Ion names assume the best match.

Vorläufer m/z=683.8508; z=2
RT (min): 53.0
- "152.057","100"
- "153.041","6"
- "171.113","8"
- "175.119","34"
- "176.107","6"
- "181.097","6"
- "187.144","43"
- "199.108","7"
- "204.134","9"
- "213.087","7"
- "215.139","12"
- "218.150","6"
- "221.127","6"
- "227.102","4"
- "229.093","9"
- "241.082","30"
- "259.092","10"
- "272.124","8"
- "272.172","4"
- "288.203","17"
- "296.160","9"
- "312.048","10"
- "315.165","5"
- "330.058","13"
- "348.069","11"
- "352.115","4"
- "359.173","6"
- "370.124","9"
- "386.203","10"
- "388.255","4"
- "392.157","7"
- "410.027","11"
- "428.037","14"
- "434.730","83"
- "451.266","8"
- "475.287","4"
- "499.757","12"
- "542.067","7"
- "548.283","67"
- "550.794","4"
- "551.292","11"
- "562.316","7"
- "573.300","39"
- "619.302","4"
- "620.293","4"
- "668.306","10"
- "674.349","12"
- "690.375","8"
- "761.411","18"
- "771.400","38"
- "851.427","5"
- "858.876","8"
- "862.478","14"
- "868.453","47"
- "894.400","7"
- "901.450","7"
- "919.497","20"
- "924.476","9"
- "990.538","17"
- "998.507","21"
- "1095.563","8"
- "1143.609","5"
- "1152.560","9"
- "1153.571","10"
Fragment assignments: 218.150 -> y(2)+ | 388.255 -> y(4)+ | 475.287 -> y(5)+ | 562.316 -> y(6)+ | 690.375 -> y(7)+ | 761.411 -> y(8)+ | 924.476 -> y(9)+ | 1152.560 -> y(11)+ | 215.139 -> b(2)+ | 187.144 -> a(2)+ | 1153.571 -> y(11)+ 13C
Call: TINNYAQSSGIAK
Conf.: 90%
Modifications: none; Elemental formula: C58H95N17O21; Monoisotopic mass: 1365.6888 Da; Error: -1.3 ppm; Share of listed intensity explained: 13%; Source protein: DNA gyrase subunit B (gyrB, Q5LWU8); Location: 300-312; Observed mass: 1365.687 Da
Probable co-eluting peptide: FTQAGPAKDYIR/2 at m/z 683.86, with 175.119 -> y(1)+ | 288.203 -> y(2)+ | 451.266 -> y(3)+ | 862.478 -> y(7)+ | 919.497 -> y(8)+ | 990.538 -> y(9)+

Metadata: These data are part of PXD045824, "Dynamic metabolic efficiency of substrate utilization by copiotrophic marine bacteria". The study covers Alteromonas macleodii and Ruegeria pomeroyi DSS-3. Experimental condition: strain: DSS-3; material: cells; medium: glucose + acetate. Proteins were digested with trypsin. MS instrument: Orbitrap Fusion.